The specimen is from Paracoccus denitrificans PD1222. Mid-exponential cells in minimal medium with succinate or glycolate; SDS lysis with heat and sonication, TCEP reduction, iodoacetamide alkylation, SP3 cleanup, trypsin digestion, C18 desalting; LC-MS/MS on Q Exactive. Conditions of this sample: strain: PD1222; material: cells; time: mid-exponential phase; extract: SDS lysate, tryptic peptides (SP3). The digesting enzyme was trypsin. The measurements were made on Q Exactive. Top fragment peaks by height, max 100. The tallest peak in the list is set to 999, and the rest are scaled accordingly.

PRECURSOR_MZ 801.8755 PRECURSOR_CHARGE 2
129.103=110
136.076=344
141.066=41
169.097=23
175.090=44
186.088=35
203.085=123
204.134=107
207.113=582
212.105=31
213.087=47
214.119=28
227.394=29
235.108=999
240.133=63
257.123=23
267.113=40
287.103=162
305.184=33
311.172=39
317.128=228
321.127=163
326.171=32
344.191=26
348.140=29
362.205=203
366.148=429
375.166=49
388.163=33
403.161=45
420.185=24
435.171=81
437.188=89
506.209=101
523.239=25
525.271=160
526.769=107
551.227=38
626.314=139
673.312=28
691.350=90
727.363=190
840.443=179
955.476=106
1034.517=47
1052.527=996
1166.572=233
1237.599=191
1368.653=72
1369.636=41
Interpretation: AYMANPDLTTYGTGK
Certainty: firm, 99%
Mods: none; Calculated mass: 1601.7396 Da; Mass error: -1.9 ppm; Observed mass: 1601.736 Da
Interpreted peaks: 204.134 is y2 +GK, 305.184 is y3 +T, 362.205 is y4 +G, 525.271 is y5 +Y, 626.314 is y6 +T, 727.363 is y7 +T, 840.443 is y8 +L, 955.476 is y9 +D, 1052.527 is y10 +P, 526.769 is y10^2, 1166.572 is y11 +N, 1237.599 is y12 +A, 1368.653 is y13 +M, 235.108 is b2 +AY, 366.148 is b3 +M, 437.188 is b4 +A, 551.227 is b5 +N, 129.103 is y1-H2O, 344.191 is y4-H2O, 1034.517 is y10-H2O, 348.140 is b3-H2O, 207.113 is a2, 175.090 is internal-MA-CO, 186.088 is internal-AN, 203.085 is internal-MA, 212.105 is internal-NP, 213.087 is internal-PD, 317.128 is internal-MAN, 326.171 is internal-PDL, 136.076 is immonium Y